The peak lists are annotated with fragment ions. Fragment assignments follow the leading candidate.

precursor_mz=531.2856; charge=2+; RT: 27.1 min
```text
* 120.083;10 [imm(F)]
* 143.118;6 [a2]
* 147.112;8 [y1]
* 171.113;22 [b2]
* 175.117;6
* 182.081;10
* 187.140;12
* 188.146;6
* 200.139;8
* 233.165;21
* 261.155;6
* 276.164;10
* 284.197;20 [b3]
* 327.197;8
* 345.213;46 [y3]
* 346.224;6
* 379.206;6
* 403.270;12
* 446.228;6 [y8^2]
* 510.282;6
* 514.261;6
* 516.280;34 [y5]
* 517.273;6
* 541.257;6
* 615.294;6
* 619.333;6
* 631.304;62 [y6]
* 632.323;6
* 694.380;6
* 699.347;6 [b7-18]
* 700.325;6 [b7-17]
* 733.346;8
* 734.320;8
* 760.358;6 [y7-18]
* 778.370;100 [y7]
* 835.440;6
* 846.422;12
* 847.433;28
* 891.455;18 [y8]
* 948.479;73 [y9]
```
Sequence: LGLFDGNPTK (prob. 99%)
Elemental formula: C48H76N12O15
Theoretical neutral mass: 1060.5553 Da
Error: +1.3 ppm
Backbone bonds with an ion: 7 of 9
Source protein: Probable beta-D-xylosidase 7 (LOC101497926, A0A1S2Z2G9)
Location: 371-380
Organism: Cicer arietinum
Precursor neutral mass: 1060.557 Da

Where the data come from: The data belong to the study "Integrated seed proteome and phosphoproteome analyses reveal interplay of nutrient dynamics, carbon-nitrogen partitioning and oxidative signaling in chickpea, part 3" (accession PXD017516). Material from Cicer arietinum was analysed. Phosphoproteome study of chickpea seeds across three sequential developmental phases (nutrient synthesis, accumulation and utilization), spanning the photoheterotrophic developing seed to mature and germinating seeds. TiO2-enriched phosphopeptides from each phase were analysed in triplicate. The peptides come from proteins digested with trypsin. Spectra were acquired on TripleTOF 6600.